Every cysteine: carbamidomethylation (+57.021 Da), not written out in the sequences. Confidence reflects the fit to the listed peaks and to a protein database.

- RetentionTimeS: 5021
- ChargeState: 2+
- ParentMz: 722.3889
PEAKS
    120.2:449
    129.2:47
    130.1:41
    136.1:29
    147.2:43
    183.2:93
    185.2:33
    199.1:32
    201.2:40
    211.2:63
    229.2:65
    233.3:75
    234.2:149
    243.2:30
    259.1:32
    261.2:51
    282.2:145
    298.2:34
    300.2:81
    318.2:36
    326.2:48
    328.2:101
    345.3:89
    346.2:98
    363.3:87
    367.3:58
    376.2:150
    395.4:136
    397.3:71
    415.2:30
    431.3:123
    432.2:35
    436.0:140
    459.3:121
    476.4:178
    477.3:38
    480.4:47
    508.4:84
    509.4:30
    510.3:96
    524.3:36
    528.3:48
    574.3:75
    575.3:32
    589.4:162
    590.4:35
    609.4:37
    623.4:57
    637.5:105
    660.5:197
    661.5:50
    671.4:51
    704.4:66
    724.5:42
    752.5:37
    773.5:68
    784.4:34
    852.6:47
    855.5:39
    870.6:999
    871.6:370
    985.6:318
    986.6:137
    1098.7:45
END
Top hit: [-17.0265]-QSFLDPLALLESK
P(correct): 0.99
Other candidates: n/a
Theoretical neutral mass: 1442.7657 Da; Mass error: -1.7 ppm; Intensity explained: 69%; Backbone bonds with an ion: 11 of 12; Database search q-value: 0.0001; Organism: Exaiptasia diaphana; Measured neutral mass: 1442.763 Da; Residues whose order the peaks leave open: Q1-S2
Matched peaks: 147.2 [y1], 234.2 [y2], 363.3 [y3], 476.4 [y4], 589.4 [y5], 660.5 [y6], 773.5 [y7], 870.6 [y8], 436.0 [y8(2+)], 985.6 [y9], 1098.7 [y10], 623.4 [y11(2+)], 199.1 [b2], 346.2 [b3], 459.3 [b4], 574.3 [b5], 671.4 [b6], 784.4 [b7], 855.5 [b8], 129.2 [y1-18], 345.3 [y3-18], 852.6 [y8-18], 328.2 [b3-18], 318.2 [a3], 431.3 [a4], 120.2 [Imm-F], 477.3 [y4 13C], 575.3 [b5 13C], 590.4 [y5 13C], 661.5 [y6 13C], 871.6 [y8 13C], 986.6 [y9 13C]

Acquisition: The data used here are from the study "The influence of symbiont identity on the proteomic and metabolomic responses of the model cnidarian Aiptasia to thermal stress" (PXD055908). The sample analysed here came from Exaiptasia diaphana. The sample: material: host tissue fraction (symbionts removed). The protease here was trypsin. Instrument: Orbitrap Fusion Lumos, HCD. Expect fragment mass errors of up to 0.5 m/z.